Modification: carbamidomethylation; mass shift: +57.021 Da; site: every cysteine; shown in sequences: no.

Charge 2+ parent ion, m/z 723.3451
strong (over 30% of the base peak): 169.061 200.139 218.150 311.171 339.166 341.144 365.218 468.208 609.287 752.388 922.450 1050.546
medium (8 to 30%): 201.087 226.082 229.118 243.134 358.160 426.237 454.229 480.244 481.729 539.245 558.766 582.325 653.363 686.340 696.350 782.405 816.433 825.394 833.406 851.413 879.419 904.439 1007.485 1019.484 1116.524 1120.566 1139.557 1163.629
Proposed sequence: LDTPGHEAFTAMR
Confidence: probable
Taxon: Cupriavidus metallidurans
Order taken from the database: L1-D2, A8-R13
Peaks accounted for:
| m/z | ion |
|---|---|
| 609.29 | y_11++ |
| 558.77 | y_10++ |
| 825.39 | y_7 |
| 696.35 | y_6 |
| 1116.52 | y_10 |
| 1019.48 | y_9 |
| 481.73 | y_8++ |
| 229.12 | b_2 |

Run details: Organism: Cupriavidus metallidurans CH34. Sample conditions: medium: Tris-buffered mineral salt medium with sodium gluconate. The proteins underwent trypsin digestion. Instrument = Orbitrap Exploris 480; fragmentation = HCD.